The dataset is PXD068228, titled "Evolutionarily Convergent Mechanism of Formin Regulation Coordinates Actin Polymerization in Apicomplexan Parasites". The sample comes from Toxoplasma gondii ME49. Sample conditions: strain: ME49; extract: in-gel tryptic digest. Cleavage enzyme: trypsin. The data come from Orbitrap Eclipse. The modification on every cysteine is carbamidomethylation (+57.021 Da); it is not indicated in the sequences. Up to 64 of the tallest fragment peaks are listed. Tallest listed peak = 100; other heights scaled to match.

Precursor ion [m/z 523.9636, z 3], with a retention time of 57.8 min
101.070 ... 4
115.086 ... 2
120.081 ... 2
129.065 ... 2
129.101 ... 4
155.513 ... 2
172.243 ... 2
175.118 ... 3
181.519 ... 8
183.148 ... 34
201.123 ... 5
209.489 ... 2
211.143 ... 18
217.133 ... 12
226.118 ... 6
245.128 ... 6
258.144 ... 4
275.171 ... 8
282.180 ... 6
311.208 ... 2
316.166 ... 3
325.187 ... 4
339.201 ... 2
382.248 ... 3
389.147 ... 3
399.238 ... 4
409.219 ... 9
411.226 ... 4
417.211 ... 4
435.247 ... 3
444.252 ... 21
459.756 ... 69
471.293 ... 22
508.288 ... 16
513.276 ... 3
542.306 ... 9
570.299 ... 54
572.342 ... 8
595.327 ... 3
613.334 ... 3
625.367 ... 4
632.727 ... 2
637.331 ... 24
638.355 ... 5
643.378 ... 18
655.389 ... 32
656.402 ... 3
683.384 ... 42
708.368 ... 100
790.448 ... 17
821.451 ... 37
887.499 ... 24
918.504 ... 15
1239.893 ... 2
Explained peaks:
101.070  imm. Q
120.081  imm. F
129.101  y1-H2O
258.144  y2-NH3
275.171  y2
316.166  int(PFA)
325.187  int(PVQ)
399.238  b3
417.211  int(PFAT)
435.247  y8-H2O 2+
444.252  y8 2+
471.293  y4
513.276  b4
542.306  a5
570.299  b5
572.342  y5
613.334  int(PFATPV)
625.367  y6-H2O
643.378  y6
655.389  a6
683.384  b6
790.448  y7
887.499  y8
Likeliest peptide: RLENGLPFATPVQK, almost certain, 99%
Modifications: none | Calculated mass: 1568.8675 Da | Error: +1.0 ppm | Bonds covered: 9 of 13 | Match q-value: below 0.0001 | Protein's organism: Toxoplasma gondii | Stretches of unproven order: R1-E3, P11-V12, Q13-K14
Looks chimeric with: GAPLAEVSFR/2 at m/z 523.78, with b2 129.065, y1 175.118, b3 226.118, b4 339.201, y3 409.219, y4 508.288, y5 637.331, b7 638.355, y6 708.368, y7 821.451, y8 918.504